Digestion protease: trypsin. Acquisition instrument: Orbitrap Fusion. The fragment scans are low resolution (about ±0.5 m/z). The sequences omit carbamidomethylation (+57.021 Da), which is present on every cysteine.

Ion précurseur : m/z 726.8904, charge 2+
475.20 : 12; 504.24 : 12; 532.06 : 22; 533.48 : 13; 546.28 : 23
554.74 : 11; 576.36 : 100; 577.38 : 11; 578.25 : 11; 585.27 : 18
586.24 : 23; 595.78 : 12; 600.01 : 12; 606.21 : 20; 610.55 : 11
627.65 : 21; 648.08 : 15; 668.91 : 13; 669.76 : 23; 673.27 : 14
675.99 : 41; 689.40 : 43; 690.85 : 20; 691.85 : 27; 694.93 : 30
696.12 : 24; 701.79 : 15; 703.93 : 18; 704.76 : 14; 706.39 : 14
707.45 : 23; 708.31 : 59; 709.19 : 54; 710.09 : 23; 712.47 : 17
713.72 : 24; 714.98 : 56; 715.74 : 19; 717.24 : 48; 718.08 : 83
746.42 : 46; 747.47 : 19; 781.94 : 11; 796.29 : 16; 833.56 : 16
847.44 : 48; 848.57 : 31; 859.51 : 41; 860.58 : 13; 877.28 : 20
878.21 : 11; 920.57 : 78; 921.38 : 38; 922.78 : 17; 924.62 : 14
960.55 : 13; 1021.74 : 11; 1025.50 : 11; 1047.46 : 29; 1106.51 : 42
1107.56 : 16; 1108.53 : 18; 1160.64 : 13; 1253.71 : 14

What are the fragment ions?
y5 (576.36) | y6 (689.40) | y7 (746.42) | y8 (847.44) | y9 (960.55) | y10 (1047.46) | y11 (1160.64) | b5 (606.21) | b6 (707.45) | b4-18 (475.20) | parent-18(2+) (718.08) | y5 M+1 (577.38) | y7 M+1 (747.47) | y8 M+1 (848.57)

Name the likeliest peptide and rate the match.
EYLSITGIPAFNK [99%]

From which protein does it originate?
Aspartate aminotransferase (KP509_39G043800, A0A8T2Q0S4), residues 107 to 119.

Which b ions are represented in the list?
b5 and b6.